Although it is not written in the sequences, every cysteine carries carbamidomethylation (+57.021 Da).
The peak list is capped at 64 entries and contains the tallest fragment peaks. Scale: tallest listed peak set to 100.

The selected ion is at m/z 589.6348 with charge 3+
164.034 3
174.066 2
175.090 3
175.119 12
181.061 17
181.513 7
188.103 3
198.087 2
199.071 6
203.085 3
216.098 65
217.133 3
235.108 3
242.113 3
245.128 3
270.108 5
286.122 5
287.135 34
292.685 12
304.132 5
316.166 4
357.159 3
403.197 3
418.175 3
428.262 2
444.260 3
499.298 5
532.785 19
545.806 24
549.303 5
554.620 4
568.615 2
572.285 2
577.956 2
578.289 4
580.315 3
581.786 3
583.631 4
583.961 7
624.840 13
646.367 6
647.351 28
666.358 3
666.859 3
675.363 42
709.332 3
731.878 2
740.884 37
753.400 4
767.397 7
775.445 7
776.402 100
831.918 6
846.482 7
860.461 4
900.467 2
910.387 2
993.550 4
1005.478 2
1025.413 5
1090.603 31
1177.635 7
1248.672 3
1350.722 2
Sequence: SQAMTASPFAKPFIDR
How sure: confident
Modifications: none
Monoisotopic mass: 1765.8821 Da
Precursor mass error: +0.2 ppm
Matched intensity: 80%
Bond coverage: 11 of 15
Neutral mass: 1765.883 Da
Fragment annotation: 776.40 y(14)(2+); 216.10 b(2); 675.36 y(12)(2+); 740.88 y(13)(2+); 287.14 b(3); 1090.60 y(9); 647.35 y(5); 545.81 y(9)(2+); 624.84 y(11)(2+); 175.12 y(1); 775.45 y(6); 846.48 y(7); 767.40 y(14)-18(2+); 583.96 prec-17(3+); 1177.64 y(10); 199.07 b(2)-17; 831.92 y(15)-17(2+); 270.11 b(3)-17; 286.12 internal AMT-18; 304.13 internal AMT; 583.63 prec-18(3+); 316.17 internal PFA; 993.55 y(8); 666.86 y(12)-18(2+) 13C; 188.10 a(2); 1248.67 y(11); 418.18 b(4); 444.26 internal PFAK; 245.13 internal PF; 203.09 internal AM; 403.20 internal ASPF; 217.13 internal PF-28; 580.32 y(10)-18(2+); 175.09 internal AM-28; 666.36 y(12)-18(2+); 731.88 y(13)-18(2+); 198.09 b(2)-18

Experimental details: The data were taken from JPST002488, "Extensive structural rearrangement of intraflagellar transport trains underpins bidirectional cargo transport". The origin of the sample is Chlamydomonas reinhardtii. Sample details: strain: CC-4422 (dhc1b-3, mt+); genotype: dhc1b-3 temperature-sensitive dynein-2 heavy chain mutant; material: cilia; treatment: 34 °C for 10 hours, in situ DSSO cross-linking; medium: Tris-acetate-phosphate (TAP); extract: DSSO cross-linked peptides, size exclusion chromatography fraction; fraction: SEC B12. The proteins were cleaved with trypsin. The peptides were measured on Orbitrap Eclipse.